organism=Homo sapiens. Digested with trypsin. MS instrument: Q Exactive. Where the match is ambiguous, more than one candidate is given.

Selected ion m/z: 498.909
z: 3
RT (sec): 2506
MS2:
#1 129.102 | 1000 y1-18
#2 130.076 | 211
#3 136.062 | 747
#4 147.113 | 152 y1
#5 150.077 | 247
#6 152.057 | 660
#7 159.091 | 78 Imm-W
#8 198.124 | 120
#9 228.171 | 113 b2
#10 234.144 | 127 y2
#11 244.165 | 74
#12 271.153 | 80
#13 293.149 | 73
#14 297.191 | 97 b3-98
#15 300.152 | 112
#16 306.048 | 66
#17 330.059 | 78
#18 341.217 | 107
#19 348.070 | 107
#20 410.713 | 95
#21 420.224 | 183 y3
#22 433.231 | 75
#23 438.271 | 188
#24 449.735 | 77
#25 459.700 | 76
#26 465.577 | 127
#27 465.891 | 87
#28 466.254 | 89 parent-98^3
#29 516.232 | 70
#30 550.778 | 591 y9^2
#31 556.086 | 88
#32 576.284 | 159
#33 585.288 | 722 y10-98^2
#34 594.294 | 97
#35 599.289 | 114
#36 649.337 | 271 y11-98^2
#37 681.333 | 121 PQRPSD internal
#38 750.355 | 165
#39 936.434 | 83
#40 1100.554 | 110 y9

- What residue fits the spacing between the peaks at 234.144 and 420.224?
  It works out to 186.080, which fits tryptophan (W) (residue mass 186.079).

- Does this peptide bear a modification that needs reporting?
  Yes. The peptide carries the following: phosphorylation on S3.

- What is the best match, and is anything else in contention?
  VKS[Phospho]PQRPSDWSK [very high]